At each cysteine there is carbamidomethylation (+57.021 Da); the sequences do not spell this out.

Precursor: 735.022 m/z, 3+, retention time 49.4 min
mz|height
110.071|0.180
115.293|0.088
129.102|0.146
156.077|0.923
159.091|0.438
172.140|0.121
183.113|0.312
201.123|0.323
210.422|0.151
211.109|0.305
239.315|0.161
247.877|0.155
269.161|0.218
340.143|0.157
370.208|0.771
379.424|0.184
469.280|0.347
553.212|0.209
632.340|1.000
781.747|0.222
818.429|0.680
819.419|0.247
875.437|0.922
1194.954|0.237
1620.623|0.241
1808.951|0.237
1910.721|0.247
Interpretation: EVEEKEVEGAEVGWYVTLH [0.90]
Modifications: none | Molecular formula: C99H147N23O34 | Theoretical neutral mass: 2202.0481 Da | Intensity explained: 59% | Cleavages seen: 6 of 18 | Source protein: Pre-rRNA-processing protein TSR1 homolog (TSR1, Q2NL82) | Organism: Homo sapiens | Neutral mass: 2202.044 Da | Order taken from the database: E1-V12, G13-W14
Assignments:
156.077  y1
269.161  y2
370.208  y3
469.280  y4
632.340  y5
875.437  y7
211.109  b2-H2O
201.123  a2
110.071  immonium H
159.091  immonium W

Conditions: Organism(s): Homo sapiens. Acquired with HCD fragmentation.